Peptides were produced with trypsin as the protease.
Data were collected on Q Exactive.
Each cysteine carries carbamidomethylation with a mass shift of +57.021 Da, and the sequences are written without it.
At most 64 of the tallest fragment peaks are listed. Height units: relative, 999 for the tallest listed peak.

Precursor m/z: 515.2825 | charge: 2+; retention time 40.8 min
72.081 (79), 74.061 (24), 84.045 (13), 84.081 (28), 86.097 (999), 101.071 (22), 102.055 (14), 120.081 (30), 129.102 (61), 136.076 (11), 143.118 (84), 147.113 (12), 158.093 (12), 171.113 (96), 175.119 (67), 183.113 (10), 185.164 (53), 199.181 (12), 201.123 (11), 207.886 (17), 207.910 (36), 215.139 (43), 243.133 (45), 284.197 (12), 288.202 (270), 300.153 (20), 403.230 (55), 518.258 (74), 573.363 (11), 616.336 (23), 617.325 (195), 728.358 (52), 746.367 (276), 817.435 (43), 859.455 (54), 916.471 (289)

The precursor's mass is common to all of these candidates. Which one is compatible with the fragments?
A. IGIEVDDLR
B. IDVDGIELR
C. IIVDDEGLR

A
Count of matched b and y ions: 10 for A, 3 for B and 3 for C.

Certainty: high
Marked peaks: 175.119 is y1; 288.202 is y2; 403.230 is y3; 518.258 is y4; 617.325 is y5; 746.367 is y6; 859.455 is y7; 916.471 is y8; 171.113 is b2; 284.197 is b3; 158.093 is y1-NH3; 728.358 is y6-H2O; 143.118 is a2; 215.139 is int IE-CO; 243.133 is int IE; 300.153 is int GIE; 72.081 is immonium V; 84.045 is immonium E-H2O; 86.097 is immonium L/I; 102.055 is immonium E